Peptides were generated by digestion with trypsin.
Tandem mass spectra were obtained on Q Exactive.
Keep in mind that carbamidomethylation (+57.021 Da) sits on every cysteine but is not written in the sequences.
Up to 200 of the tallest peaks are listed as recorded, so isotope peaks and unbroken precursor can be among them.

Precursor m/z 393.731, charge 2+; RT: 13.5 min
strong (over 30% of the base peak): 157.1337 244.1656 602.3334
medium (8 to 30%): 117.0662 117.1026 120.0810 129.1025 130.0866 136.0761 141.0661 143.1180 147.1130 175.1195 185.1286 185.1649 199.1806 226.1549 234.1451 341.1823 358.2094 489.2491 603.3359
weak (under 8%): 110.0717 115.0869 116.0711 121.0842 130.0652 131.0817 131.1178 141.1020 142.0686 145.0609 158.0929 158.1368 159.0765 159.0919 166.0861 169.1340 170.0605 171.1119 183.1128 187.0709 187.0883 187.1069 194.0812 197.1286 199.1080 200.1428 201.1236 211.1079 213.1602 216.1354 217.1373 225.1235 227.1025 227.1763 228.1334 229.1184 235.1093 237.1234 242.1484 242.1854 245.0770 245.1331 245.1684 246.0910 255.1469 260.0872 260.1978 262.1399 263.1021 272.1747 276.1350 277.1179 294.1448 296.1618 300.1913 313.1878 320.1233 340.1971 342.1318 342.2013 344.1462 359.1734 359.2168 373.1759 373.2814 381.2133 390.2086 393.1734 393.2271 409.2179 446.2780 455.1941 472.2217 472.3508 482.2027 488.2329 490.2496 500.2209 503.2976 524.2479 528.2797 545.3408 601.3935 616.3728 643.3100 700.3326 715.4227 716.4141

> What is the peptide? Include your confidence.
{"ALLMNPK": "confident"}

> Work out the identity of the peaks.
- 147.1130: y1
- 244.1656: y2
- 358.2094: y3
- 489.2491: y4
- 602.3334: y5
- 715.4227: y6
- 185.1286: b2
- 129.1025: y1-H2O
- 130.0866: y1-NH3
- 226.1549: y2-H2O
- 340.1971: y3-H2O
- 341.1823: y3-NH3
- 472.2217: y4-NH3
- 157.1337: a2
- 199.1806: internal-LL-CO
- 217.1373: internal-LM-CO
- 227.1763: internal-LL
- 245.1331: internal-LM
- 246.0910: internal-MN
- 359.1734: internal-LMN
- 158.1368: a2 iso1
- 245.1684: y2 iso1
- 490.2496: y4 iso1
- 603.3359: y5 iso1